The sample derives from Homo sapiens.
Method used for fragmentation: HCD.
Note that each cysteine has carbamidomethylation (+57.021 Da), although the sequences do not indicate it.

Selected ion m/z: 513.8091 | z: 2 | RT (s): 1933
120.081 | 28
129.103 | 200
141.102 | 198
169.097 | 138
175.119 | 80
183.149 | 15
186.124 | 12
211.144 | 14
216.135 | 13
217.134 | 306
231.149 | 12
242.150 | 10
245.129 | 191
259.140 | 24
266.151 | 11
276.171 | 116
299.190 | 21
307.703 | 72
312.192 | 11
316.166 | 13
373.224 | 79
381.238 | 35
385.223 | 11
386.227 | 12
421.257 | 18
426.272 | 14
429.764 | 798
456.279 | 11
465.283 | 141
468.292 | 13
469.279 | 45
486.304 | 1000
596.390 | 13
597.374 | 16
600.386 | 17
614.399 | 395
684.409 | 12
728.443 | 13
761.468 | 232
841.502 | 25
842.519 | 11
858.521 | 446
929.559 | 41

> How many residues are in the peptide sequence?
The peptide is 9 residues long.

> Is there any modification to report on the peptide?
No modification to report.

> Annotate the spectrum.
120.08 = imm F; 141.10 = a2; 169.10 = b2; 175.12 = y1; 183.15 = internal PI-CO; 211.14 = internal PI; 217.13 = internal PF-CO; 245.13 = internal PF; 259.14 = y2-NH3; 266.15 = b3; 276.17 = y2; 299.19 = y5-NH3(2+); 307.70 = y5(2+); 312.19 = internal PIT; 316.17 = internal APF; 373.22 = internal PFK; 381.24 = y6(2+); 429.76 = y7(2+); 456.28 = y8-H2O(2+); 465.28 = y8(2+); 468.29 = y4-H2O; 469.28 = y4-NH3; 486.30 = y4; 596.39 = y5-H2O; 597.37 = y5-NH3; 614.40 = y5; 684.41 = internal PFKPIT; 761.47 = y6; 841.50 = y7-NH3; 858.52 = y7; 929.56 = y8

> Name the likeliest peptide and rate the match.
1. PAPFKPITR 0.99

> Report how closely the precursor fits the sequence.
Against the calculated m/z of 513.8084, the error is +1.4 ppm.

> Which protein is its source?
Large ribosomal subunit protein uL16m (MRPL16, Q9NX20), residues 125 to 133.